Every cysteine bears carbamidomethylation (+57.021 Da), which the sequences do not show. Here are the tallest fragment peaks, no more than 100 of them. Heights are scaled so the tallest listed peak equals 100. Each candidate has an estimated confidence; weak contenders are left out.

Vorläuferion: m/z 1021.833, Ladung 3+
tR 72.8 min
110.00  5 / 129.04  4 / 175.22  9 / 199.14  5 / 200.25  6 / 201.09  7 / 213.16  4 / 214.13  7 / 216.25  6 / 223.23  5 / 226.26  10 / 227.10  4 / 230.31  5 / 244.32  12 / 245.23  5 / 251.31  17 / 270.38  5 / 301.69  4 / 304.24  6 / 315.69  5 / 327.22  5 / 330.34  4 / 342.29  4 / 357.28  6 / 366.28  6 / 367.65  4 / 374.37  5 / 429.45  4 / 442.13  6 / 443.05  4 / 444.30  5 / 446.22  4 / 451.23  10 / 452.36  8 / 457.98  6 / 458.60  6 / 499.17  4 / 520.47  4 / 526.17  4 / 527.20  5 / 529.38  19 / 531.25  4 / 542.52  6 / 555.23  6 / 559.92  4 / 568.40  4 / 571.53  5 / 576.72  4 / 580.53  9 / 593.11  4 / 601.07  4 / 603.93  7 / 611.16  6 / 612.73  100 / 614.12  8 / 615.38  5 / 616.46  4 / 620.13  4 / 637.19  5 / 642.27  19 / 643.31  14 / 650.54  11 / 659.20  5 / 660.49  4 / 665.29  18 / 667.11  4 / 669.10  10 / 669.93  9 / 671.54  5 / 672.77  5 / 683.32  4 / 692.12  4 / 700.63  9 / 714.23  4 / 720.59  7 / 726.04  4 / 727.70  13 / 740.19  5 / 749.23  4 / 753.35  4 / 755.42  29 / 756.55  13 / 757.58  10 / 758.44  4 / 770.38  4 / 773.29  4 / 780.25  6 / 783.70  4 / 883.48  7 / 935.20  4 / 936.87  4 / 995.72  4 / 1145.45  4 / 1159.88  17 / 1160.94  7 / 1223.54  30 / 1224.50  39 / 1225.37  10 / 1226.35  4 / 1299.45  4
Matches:
- HLDYLIQATN[+0.9840]ETNVNIPQM[+15.9949]ADTLFER, probability 50%
- HLDYLIQATNETNVNIPQ[+0.9840]M[+15.9949]ADTLFER, probability 20%
- HLDYLIQATNETNVNIPQM[+15.9949]ADTLFER selected as M+1, probability 15%
Protein match: Clathrin coat assembly protein AP180 (Snap91, Q61548)
Neutral mass: 3062.477 Da
Fragment assignments, assuming the first: y1 = 175.22 | a2 = 223.23 | y3^2 = 226.26 | b2 = 251.31 | y2 = 304.24 | b3 = 366.28 | y3 = 451.23 | b4 = 529.38 | y10^2 = 612.73 | b5 = 642.27 | b11^2 = 650.54 | y5 = 665.29 | y11^2 = 669.10 | b6 = 755.42 | b6 isotope = 756.55 | y6 = 780.25 | b7 = 883.48 | y10 = 1223.54

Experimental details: Species sampled: Mus musculus. The study profiles the retinal proteome of three inherited retinal degeneration mouse models (rd10, RhoP23H/WT and Rpe65 knockout) against age- and sex-matched wild-type mice to find shared disease pathways and drug targets in retinitis pigmentosa. Cohorts were raised at two institutions and measured in three facilities with data-dependent or data-independent acquisition. The runs here are P23H heterozygous retinas from one data-dependent acquisition cohort. Recorded for this sample: material: retina; genotype: RhoP23H/WT heterozygous; health: retinitis pigmentosa model (autosomal dominant). The digestion used trypsin. MS instrument: Orbitrap Fusion Lumos | fragmentation: HCD. Fragment m/z values are accurate only to about 0.5.